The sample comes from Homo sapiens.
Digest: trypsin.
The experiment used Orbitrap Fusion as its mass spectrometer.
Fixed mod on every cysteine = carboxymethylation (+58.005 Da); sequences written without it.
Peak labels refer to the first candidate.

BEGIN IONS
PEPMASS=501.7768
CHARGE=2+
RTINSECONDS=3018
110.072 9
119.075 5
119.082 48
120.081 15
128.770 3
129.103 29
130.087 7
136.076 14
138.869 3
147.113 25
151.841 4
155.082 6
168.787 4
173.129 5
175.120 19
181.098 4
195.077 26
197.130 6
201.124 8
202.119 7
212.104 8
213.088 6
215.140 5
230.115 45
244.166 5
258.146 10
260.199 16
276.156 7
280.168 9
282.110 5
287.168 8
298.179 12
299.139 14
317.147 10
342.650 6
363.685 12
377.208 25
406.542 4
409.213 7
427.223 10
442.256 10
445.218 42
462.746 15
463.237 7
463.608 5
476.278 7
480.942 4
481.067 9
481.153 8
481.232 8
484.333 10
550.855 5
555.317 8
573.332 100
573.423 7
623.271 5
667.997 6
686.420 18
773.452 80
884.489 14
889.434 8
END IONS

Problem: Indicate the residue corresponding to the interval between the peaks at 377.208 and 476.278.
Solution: Peak-to-peak difference 99.070; matches valine (V), residue mass 99.068.

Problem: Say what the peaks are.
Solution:
573.332: y(5)
773.452: y(7)
230.115: b(2)
129.103: y(1)-H2O
147.113: y(1)
377.208: y(3)
686.420: y(6)
299.139: b(3)-H2O
884.489: y(8)-NH3
298.179: int(SLP)
427.223: int(PVTE)
258.146: y(2)-H2O
317.147: b(3)
442.256: y(8)-H2O++
280.168: int(SLP-H2O)
212.104: b(2)-H2O
555.317: y(5)-H2O
287.168: y(5)++
201.124: int(SL)
130.087: y(1)-NH3
202.119: a(2)
476.278: y(4)
276.156: y(2)
213.088: b(2)-NH3
197.130: int(PV)
173.129: int(SL-CO)

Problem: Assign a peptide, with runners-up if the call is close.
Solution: TQSLPVTEK, firm

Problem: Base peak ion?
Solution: The peak at m/z 573.332 is the ion y(5), which here means the last 5 residues (PVTEK), charge 1+.

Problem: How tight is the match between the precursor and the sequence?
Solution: The m/z should be 501.7769 in theory, so the error is -0.3 ppm.